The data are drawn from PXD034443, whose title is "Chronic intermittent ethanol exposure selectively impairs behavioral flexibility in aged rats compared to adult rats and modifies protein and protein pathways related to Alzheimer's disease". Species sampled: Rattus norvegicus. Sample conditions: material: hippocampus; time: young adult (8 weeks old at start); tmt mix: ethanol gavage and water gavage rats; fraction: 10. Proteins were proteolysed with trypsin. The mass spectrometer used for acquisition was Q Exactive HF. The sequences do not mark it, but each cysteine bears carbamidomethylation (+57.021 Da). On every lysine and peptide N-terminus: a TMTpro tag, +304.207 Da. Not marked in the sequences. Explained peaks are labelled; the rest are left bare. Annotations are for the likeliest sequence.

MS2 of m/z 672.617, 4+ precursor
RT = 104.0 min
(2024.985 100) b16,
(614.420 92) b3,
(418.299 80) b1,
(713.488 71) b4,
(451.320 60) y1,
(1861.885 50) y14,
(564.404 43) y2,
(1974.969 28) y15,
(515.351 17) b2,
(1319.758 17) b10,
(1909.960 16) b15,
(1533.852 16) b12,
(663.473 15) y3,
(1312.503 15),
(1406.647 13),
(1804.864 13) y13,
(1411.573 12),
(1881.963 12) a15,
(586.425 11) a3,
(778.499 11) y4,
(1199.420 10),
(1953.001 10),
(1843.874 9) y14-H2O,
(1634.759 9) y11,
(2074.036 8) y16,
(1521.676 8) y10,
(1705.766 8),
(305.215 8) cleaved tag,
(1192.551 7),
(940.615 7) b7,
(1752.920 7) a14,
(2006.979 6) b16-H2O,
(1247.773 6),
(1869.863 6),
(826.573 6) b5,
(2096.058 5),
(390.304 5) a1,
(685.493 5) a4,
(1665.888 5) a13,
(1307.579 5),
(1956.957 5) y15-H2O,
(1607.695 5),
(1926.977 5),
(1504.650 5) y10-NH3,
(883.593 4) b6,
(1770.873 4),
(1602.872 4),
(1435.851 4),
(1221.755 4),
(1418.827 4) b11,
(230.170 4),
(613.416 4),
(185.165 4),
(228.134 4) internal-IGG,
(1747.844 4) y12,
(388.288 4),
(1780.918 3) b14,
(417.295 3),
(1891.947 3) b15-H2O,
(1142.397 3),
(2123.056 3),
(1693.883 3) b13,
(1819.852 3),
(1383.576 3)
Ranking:
1) LPVVIGGLLDVDCSEDVIK with a calcium ion in place of two protons (+37.947 Da) (unlocalised), probability 90%
Protein's organism: Rattus norvegicus